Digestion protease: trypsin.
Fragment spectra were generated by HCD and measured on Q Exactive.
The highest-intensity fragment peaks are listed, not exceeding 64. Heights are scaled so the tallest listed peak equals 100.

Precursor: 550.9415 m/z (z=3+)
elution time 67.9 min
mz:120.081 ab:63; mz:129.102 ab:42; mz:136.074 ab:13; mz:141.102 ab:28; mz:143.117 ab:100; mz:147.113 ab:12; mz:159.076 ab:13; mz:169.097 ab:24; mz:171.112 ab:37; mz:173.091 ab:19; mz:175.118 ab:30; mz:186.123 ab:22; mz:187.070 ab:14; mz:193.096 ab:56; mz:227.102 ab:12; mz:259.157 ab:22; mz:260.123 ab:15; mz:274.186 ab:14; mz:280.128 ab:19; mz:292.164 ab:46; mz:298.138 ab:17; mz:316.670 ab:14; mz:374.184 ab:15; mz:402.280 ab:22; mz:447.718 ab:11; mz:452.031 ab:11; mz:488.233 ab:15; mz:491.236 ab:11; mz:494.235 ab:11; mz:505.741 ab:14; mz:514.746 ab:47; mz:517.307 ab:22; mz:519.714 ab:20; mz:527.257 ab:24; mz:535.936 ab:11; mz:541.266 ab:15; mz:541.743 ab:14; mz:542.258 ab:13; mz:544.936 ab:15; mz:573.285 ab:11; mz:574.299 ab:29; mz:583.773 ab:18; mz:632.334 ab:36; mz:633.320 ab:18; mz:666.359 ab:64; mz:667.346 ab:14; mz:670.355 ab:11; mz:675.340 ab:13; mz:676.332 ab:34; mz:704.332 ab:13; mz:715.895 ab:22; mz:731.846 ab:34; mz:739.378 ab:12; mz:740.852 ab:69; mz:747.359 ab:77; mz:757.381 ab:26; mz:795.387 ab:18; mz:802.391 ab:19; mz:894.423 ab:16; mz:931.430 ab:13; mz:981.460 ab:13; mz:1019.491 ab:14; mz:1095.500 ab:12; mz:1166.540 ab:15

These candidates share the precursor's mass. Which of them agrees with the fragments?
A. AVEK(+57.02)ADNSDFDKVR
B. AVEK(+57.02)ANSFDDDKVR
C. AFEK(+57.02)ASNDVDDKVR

It is B, AVEK(+57.02)ANSFDDDKVR.

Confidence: probable
Labelled peaks:
m/z 120.08: imm. F
m/z 143.12: a2
m/z 171.11: b2
m/z 175.12: y1
m/z 259.16: y4 2+
m/z 274.19: y2
m/z 316.67: y5 2+
m/z 374.18: y6 2+
m/z 402.28: y3
m/z 447.72: y7 2+
m/z 491.24: y8 2+
m/z 494.24: y12 3+
m/z 517.31: y4
m/z 527.26: y13 3+
m/z 544.94: prec-H2O 3+
m/z 583.77: y10 2+
m/z 632.33: y5
m/z 670.36: b6
m/z 676.33: y11 2+
m/z 731.85: y12-H2O 2+
m/z 739.38: b7-H2O
m/z 740.85: y12 2+
m/z 747.36: y6
m/z 757.38: b7
m/z 894.42: y7
m/z 981.46: y8
m/z 1095.50: y9
m/z 1166.54: y10